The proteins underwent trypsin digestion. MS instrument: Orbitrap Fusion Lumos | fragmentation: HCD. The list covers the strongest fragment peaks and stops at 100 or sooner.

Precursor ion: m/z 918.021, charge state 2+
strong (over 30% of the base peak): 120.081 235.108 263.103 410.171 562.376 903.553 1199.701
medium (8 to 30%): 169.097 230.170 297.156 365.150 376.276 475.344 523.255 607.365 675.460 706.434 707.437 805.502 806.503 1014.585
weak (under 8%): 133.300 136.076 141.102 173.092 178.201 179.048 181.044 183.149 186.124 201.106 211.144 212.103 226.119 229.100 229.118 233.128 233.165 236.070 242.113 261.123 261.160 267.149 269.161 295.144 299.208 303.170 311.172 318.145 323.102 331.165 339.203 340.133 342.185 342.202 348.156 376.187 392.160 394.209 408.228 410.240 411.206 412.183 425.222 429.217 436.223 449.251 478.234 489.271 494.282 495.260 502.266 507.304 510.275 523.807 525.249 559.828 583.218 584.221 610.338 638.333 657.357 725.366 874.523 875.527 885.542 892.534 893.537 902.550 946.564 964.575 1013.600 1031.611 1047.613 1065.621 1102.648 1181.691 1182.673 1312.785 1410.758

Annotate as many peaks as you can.
y1 +K(tmt) = 376.276 | y2 +V = 475.344 | y3 +S = 562.376 | y4 +I = 675.460 | y5 +M = 806.503 | y6 +P = 903.553 | y7 +Q = 1031.611 | y8 +A = 1102.648 | y9 +P = 1199.701 | y10 +L = 1312.785 | b2 +DF = 263.103 | b3 +F = 410.171 | b4 +L = 523.255 | y6-H2O = 885.542 | y7-H2O = 1013.600 | y7-NH3 = 1014.585 | y7-H2O++ = 507.304 | y9-H2O = 1181.691 | y9-NH3 = 1182.673 | b3-H2O = 392.160 | a2 = 235.108 | a4 = 495.260 | int PA-CO = 141.102 | int PA = 169.097 | int LP-CO = 183.149 | int PM-CO = 201.106 | int LP = 211.144 | int QP = 226.119 | int PM = 229.100 | int FL-CO = 233.165 | int FL = 261.160 | int FF-CO = 267.149 | int FF = 295.144 | int PAQ = 297.156 | int PMI = 342.185 | int PAQP = 394.209 | int FFL = 408.228 | int LPAQ = 410.240 | int PMIS = 429.217 | int PAQPM = 525.249 | int PAQPMI = 638.333 | imm. F = 120.081 | intact tag = 230.170

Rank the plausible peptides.
DFFLLPAQPMISVK(tmt)
Estimated confidence: 0.99
Next best: none in contention